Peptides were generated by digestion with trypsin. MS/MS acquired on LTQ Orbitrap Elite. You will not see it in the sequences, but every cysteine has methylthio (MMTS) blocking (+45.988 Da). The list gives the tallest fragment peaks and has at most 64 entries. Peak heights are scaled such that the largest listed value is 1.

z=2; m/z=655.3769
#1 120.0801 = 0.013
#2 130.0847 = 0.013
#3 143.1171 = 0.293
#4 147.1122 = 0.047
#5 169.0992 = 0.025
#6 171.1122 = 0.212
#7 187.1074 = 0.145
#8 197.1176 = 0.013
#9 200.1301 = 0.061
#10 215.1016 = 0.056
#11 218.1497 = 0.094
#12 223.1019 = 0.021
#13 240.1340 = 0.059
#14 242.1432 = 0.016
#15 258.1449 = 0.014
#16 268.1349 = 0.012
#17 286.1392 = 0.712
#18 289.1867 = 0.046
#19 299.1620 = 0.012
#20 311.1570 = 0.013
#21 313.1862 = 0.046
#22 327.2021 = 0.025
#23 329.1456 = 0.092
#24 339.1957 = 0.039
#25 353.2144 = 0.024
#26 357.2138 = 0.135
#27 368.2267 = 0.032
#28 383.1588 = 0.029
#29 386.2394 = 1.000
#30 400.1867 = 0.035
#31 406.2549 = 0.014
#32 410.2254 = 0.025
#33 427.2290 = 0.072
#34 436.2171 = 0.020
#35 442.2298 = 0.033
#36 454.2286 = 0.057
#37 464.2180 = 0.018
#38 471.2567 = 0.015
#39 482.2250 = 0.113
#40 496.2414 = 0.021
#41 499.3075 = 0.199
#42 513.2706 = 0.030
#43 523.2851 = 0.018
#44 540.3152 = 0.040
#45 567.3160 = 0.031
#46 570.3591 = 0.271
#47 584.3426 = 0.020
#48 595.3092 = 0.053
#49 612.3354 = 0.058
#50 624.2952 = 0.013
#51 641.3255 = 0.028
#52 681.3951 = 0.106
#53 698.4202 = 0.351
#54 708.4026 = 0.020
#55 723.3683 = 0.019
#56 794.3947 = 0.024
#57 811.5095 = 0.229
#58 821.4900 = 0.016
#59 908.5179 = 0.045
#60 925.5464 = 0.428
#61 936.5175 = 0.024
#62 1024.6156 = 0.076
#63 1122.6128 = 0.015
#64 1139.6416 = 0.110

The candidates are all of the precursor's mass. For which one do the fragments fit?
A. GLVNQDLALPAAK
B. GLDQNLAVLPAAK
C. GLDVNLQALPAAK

C, peptide GLDVNLQALPAAK. b and y ions matched to peaks: 7 for A, 9 for B and 14 for C.

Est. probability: 99%
Interpreted peaks: 147.1122 = y_1 | 218.1497 = y_2 | 289.1867 = y_3 | 386.2394 = y_4 | 570.3591 = y_6 | 698.4202 = y_7 | 811.5095 = y_8 | 406.2549 = y_8++ | 925.5464 = y_9 | 1024.6156 = y_10 | 1139.6416 = y_11 | 171.1122 = b_2 | 286.1392 = b_3 | 612.3354 = b_6 | 130.0847 = y_1-NH3 | 368.2267 = y_4-H2O | 681.3951 = y_7-NH3 | 908.5179 = y_9-NH3 | 1122.6128 = y_11-NH3 | 482.2250 = b_5-NH3 | 595.3092 = b_6-NH3 | 723.3683 = b_7-NH3 | 143.1171 = a_2 | 258.1449 = a_3 | 584.3426 = a_6 | 187.1074 = internal DV-CO | 215.1016 = internal DV | 240.1340 = internal PAA | 313.1862 = internal LQA | 327.2021 = internal VNL | 329.1456 = internal DVN | 427.2290 = internal NLQA | 442.2298 = internal LDVN